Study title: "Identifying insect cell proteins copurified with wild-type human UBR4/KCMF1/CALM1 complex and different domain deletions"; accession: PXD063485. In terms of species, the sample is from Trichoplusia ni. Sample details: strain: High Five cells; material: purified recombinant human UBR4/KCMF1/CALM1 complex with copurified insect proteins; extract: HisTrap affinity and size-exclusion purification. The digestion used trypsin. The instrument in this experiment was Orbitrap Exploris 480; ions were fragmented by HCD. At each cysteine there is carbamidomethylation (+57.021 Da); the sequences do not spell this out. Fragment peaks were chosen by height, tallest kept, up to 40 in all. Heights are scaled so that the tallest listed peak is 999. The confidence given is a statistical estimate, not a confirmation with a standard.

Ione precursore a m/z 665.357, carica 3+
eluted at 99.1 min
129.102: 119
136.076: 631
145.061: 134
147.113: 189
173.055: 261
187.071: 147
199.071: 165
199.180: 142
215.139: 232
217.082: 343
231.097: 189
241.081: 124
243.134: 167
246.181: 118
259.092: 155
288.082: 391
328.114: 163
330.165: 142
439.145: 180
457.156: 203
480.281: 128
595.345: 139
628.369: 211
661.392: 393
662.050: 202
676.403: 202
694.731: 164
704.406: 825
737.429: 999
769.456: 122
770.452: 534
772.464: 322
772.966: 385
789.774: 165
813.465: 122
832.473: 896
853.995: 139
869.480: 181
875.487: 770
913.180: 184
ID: DGDYGIIRTLDVPVYAVK
Match confidence: 90%
Molecular formula: C91H144N22O28 | Calculated monoisotopic mass: 1993.0520 Da | Backbone bonds with an ion: 7 of 17 | From protein: Coatomer subunit alpha (LOC113495443, A0A7E5VNQ1)
Fragment ions:
129.102: 119 y1-H2O
136.076: 631 Y immonium
145.061: 134 a2
147.113: 189 y1
173.055: 261 b2
187.071: 147 none
199.071: 165 none
199.180: 142 none
215.139: 232 none
217.082: 343 none
231.097: 189 none
241.081: 124 none
243.134: 167 none
246.181: 118 y2
259.092: 155 none
288.082: 391 b3
328.114: 163 none
330.165: 142 int(TLD)
439.145: 180 none
457.156: 203 none
480.281: 128 y4
595.345: 139 none
628.369: 211 none
661.392: 393 none
662.050: 202 none
676.403: 202 y6
694.731: 164 none
704.406: 825 none
737.429: 999 none
769.456: 122 none
770.452: 534 none
772.464: 322 y14++
772.966: 385 y14++ isotope
789.774: 165 none
813.465: 122 none
832.473: 896 none
853.995: 139 y15++
869.480: 181 none
875.487: 770 none
913.180: 184 none